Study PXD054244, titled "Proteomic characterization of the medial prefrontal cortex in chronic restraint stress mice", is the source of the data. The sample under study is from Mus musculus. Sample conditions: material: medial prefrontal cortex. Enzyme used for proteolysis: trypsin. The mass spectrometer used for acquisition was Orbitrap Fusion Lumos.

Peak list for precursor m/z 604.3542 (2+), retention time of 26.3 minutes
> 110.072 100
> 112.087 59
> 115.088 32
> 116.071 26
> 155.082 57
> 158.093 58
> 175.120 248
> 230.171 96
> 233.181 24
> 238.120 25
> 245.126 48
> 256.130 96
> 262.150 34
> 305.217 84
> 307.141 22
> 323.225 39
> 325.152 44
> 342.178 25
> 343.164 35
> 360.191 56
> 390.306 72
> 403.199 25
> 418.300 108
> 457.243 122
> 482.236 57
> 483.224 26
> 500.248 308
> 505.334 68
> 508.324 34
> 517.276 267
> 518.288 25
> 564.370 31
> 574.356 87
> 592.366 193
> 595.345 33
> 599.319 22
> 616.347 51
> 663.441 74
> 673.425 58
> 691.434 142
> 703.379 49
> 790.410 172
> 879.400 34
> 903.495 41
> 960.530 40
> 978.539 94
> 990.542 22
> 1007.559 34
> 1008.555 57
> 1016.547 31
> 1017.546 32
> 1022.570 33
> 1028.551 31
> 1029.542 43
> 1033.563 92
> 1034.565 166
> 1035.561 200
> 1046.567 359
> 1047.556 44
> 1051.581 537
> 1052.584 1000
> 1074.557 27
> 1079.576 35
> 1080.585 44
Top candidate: [TMTpro]-ISSVPGTSR
Confidence: 0.99
Chemical formula: C45[13C]7H91N13[15N]2O17
Error: +3.8 ppm
Bonds covered: 6 of 8
Protein match: Protein bassoon (Bsn, O88737)
Position in protein: 1648-1656
Measured neutral mass: 1206.694 Da
Residues the ladder does not order: P5-T7
Fragment ions: 112.087 is imm(R-NH3); 158.093 is y1-NH3; 175.120 is y1; 238.120 is internal PGT-H2O; 245.126 is y2-NH3; 256.130 is internal PGT; 262.150 is y2; 305.217 is cleaved tag; 343.164 is internal PGTS; 390.306 is a1; 403.199 is y4-NH3; 418.300 is b1; 500.248 is y5-NH3; 505.334 is b2; 517.276 is y5; 564.370 is a3; 574.356 is b3-H2O; 592.366 is b3; 595.345 is precursor-H2O²⁺; 599.319 is y6-NH3; 616.347 is y6; 663.441 is a4; 673.425 is b4-H2O; 691.434 is b4; 703.379 is y7; 790.410 is y8